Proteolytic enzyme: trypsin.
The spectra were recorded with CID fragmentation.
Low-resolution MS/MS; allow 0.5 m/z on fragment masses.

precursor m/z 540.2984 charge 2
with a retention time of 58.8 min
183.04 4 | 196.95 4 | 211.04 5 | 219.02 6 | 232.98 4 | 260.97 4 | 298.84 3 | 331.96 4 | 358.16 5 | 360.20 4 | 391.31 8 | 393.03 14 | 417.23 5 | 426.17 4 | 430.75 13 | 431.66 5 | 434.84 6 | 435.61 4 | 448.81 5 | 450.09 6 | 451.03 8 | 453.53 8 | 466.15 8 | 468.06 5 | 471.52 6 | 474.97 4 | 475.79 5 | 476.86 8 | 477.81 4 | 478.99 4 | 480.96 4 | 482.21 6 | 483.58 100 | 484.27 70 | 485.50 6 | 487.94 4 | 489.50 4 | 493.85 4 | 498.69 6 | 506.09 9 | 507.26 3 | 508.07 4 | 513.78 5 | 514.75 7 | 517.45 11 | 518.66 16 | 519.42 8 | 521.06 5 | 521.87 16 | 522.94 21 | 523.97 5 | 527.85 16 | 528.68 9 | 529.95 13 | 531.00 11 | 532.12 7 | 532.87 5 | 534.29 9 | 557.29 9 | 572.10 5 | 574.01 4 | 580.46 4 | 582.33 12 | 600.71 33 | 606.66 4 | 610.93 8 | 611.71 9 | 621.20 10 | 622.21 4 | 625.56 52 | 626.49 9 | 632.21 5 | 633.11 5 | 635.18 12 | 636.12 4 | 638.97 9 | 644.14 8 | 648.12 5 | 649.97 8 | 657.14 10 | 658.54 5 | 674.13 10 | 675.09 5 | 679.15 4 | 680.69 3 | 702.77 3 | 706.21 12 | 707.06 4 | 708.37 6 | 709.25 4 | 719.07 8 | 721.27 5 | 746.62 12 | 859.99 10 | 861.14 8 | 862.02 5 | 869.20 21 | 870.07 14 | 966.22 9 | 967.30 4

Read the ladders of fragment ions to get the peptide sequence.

Precursor: m/z 540.2984; charge: 2+; neutral mass: 1078.582 Da.

Here is the y series, read from the C-terminus and starting from water plus a proton (19.018):
y? 393.03: +374.01 = an unassigned stretch
y? 506.09: +113.06 = L/I
y? 635.18: +129.09 = E
y? 706.21: +71.03 = A
y? 869.20: +162.99 = Y
y? 966.22: +97.02 = P
From the end of the y ladder to the whole peptide (MH+): 113.37 = L/I

b-ion series, N-terminus onward, starting at 1.007 (a proton):
b2 211.04: +210.03 = a gap that fits L/I + P (order open)
b? 574.01: +362.97 = an unassigned stretch

Sequence with mass gaps: LPYAEL<374.01>. L = Leu or Ile.

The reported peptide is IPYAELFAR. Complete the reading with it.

374.01: FAR, 374.207 by calculation
Total: 1078.581 Da calculated, 1078.582 Da from the precursor.

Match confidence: high
Matched peaks:
a2	183.04
b2	211.04
y3	393.03
y8^2	483.58
y4	506.09
y4+i	507.26
b5	574.01
y5	635.18
y5+i	636.12
y6	706.21
y6+i	707.06
y7	869.20
y7+i	870.07
y8	966.22
y8+i	967.30